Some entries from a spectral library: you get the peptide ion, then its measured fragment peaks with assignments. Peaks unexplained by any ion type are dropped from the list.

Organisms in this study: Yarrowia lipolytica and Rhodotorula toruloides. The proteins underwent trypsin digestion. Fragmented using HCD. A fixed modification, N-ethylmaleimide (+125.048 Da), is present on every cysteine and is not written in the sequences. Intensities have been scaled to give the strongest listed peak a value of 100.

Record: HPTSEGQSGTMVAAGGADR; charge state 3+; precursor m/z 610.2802
110.071:7 immonium H
175.117:16 y1
235.117:14 b2
418.201:15 y4
432.184:12 b9-H2O²⁺
475.221:59 y5
482.707:20 b10-H2O²⁺
491.711:20 b10²⁺
546.259:56 y6
597.759:8 b12-H2O²⁺
606.763:8 b12²⁺
617.294:100 y7
716.363:36 y8
737.315:17 b7
930.447:7 y10-H2O
964.402:27 b10-H2O
982.409:27 b10
1095.438:7 b11-H2O
1113.451:32 b11
Confidence: very strong

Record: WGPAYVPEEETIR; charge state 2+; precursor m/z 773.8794
136.074:2 immonium Y
141.101:3 internal PA-CO
155.080:2 internal GP
159.090:6 immonium W
169.095:6 internal PA
175.117:3 y1
226.117:3 internal GPA
244.106:3 b2
332.158:12 internal PAY
341.159:4 b3
384.201:4 a4
389.180:3 internal GPAY
389.249:2 y3
412.195:5 b4
431.227:6 internal PAYV
437.217:1 y7²⁺
518.291:2 y4
547.265:5 a5
575.261:7 b5
646.333:7 a6
652.330:15 y11²⁺
674.328:11 b6
680.840:1 y12²⁺
765.366:7 parent-NH3²⁺
776.375:1 y6
855.420:1 y7-H2O
856.405:1 y7-NH3
873.429:100 y7
972.497:32 y8
1135.562:27 y9
1206.598:8 y10
1303.651:6 y11
1360.673:9 y12
Confidence: very strong

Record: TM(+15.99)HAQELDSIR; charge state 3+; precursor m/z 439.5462
110.070:18 immonium H
175.118:38 y1
288.200:9 y2
322.152:10 b3-CH4SO
357.646:24 b6²⁺
375.233:42 y3
386.152:16 b3
457.186:10 b4
490.260:100 y4
585.245:15 b5
603.344:32 y5
696.274:13 b6-H2O
714.281:33 b6
732.385:22 y6
Confidence: very strong